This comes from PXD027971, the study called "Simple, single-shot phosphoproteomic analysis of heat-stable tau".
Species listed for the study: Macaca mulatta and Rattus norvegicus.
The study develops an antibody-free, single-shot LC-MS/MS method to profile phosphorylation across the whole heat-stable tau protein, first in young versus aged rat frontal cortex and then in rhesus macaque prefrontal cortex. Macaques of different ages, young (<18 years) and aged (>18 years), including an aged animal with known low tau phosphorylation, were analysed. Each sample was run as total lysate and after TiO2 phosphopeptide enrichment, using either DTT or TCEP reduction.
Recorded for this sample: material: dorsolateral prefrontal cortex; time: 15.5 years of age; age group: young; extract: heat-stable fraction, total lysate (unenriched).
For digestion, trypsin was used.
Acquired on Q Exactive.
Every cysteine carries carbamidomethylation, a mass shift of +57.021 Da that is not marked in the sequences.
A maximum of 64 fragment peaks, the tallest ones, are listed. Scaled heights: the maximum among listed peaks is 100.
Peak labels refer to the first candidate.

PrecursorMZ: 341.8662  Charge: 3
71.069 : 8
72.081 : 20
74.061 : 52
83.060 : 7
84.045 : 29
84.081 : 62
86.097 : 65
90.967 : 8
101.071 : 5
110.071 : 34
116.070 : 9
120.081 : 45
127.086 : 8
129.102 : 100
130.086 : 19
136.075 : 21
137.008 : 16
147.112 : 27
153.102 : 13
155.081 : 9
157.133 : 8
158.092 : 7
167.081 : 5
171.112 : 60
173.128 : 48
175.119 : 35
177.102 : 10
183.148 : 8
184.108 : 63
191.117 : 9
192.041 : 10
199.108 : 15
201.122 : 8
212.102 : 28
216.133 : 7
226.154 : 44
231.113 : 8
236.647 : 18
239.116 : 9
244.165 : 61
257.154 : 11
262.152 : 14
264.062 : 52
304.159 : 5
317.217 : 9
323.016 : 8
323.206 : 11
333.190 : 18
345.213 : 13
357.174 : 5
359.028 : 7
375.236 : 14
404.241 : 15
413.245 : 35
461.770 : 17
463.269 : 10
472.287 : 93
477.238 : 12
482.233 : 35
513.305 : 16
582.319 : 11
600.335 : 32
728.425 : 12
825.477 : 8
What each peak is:
y1²⁺: 74.061
K-NH3 immonium: 84.081
y1-H2O: 129.102
y1-NH3: 130.086
y1: 147.112
a2: 171.112
b2: 199.108
y2-H2O: 226.154
y2: 244.165
y5²⁺: 257.154
int PPK: 323.206
y3: 345.213
int SPAT: 357.174
y8-H2O²⁺: 404.241
y8²⁺: 413.245
y9²⁺: 461.770
y5: 513.305
y6-H2O: 582.319
y6: 600.335
y7: 728.425
y8: 825.477
Proposed sequence: TPPKSPATPK (prob. 99%)
Modified residues: none
Calculated monoisotopic mass: 1022.5760 Da
Mass error: +0.7 ppm
Matched intensity: 42%
Bond coverage: 8 of 9
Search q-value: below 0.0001
Neutral mass: 1022.577 Da
Residues the ladder does not order: P6-A7